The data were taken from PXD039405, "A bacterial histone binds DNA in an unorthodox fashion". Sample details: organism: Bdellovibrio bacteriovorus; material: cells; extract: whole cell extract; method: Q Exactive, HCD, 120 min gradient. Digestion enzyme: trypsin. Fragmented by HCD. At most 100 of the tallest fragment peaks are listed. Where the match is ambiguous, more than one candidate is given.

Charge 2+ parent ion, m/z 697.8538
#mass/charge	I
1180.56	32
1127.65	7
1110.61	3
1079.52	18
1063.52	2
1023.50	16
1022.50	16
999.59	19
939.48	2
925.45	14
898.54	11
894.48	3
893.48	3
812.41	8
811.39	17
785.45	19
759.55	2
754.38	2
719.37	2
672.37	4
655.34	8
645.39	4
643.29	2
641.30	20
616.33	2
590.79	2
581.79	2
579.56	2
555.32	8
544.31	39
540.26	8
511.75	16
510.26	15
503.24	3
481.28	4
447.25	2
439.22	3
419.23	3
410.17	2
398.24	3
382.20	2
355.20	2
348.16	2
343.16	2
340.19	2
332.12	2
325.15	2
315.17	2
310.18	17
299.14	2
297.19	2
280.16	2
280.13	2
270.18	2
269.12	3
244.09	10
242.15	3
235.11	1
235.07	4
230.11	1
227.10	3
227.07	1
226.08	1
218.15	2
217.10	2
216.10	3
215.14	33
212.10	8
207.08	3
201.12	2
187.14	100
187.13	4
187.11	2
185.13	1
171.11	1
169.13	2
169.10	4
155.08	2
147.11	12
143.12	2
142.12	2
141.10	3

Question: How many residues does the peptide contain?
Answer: It has 13 residues.

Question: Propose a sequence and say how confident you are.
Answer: TITGPNGLMAEYK - confident, 99%

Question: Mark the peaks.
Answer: internal GL-CO = 143.12, y(1) = 147.11, internal GP = 155.08, internal GL = 171.11, a(2) = 187.14, internal PN = 212.10, b(2) = 215.14, internal GPN = 269.12, y(2) = 310.18, internal MAE = 332.12, b(4)-H2O = 355.20, y(3) = 439.22, y(9)-NH3 2+ = 503.24, y(4) = 510.26, y(9) 2+ = 511.75, y(10) 2+ = 540.26, y(11)-H2O 2+ = 581.79, y(11) 2+ = 590.79, y(5) = 641.30, y(6) = 754.38, y(7) = 811.39, y(8) = 925.45, y(9) = 1022.50, y(9) iso1 = 1023.50, y(10) = 1079.52, y(11) = 1180.56

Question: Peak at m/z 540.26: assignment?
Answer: The peak at m/z 540.26 comes from y(10) 2+, that is, the last 10 residues (GPNGLMAEYK), charge 2+.

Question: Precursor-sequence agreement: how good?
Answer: Calculated m/z: 697.8529; error: +1.4 ppm.